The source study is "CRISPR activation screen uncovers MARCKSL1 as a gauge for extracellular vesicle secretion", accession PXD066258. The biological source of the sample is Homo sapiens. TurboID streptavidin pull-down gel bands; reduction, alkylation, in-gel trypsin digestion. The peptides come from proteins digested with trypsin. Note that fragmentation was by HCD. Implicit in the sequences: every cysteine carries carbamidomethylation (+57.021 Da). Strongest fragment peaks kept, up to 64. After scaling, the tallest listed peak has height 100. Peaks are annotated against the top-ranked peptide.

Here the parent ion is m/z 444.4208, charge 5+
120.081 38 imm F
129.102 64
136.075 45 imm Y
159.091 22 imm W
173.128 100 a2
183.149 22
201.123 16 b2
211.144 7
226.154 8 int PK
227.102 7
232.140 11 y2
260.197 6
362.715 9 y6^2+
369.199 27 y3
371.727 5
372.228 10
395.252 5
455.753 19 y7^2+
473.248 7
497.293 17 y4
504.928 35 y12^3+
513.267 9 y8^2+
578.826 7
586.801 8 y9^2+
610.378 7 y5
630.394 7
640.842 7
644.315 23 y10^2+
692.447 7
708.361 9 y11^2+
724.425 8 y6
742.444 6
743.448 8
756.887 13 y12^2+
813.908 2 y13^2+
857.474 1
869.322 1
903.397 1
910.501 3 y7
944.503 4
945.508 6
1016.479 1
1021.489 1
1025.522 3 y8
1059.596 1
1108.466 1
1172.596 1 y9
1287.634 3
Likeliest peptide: SINNYNPKDFDWNLKHGR
ID confidence: high
Also possible: none
Chemical formula: C99H144N30O29
Theoretical neutral mass: 2217.0715 Da
Precursor mass error: -1.8 ppm
Explained intensity: 69%
Bond coverage: 13 of 17
Species: Homo sapiens
Order taken from the database: S1-I2, N3-Y5, G17-R18